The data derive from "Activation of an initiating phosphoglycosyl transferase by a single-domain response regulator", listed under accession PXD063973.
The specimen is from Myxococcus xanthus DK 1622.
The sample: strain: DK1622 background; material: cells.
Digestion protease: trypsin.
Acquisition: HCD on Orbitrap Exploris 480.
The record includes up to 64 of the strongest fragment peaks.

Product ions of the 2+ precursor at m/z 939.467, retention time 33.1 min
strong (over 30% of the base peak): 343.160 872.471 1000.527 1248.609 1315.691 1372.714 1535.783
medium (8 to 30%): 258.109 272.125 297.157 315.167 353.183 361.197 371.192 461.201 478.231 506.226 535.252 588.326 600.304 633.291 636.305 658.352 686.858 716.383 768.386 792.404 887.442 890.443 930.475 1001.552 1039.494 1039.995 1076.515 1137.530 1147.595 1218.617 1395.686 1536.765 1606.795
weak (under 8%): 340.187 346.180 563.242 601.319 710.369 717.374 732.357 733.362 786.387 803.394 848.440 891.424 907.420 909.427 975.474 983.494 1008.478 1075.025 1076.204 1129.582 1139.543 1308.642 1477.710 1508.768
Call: N(deam)GVAYGPAFQGVQQVWR, 95%
Formula: C86H124N24O24
Theoretical neutral mass: 1876.9220 Da
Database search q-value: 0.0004
Precursor neutral mass: 1876.919 Da
Residues the ladder does not order: N1-V3, G11-V12, Q14-V15, W16-R17
Assignments: 272.125 b3; 315.167 a4; 343.160 b4; 361.197 y2; 478.231 a5; 506.226 b5; 535.252 a6; 563.242 b6; 588.326 y4; 601.319 y10-NH3 2+; 658.352 y11 2+; 686.858 y12 2+; 716.383 y5; 768.386 y13 2+; 872.471 y7; 930.475 precursor-H2O 2+; 983.494 y8-NH3; 1000.527 y8; 1147.595 y9; 1218.617 y10; 1315.691 y11; 1372.714 y12; 1535.783 y13; 1606.795 y14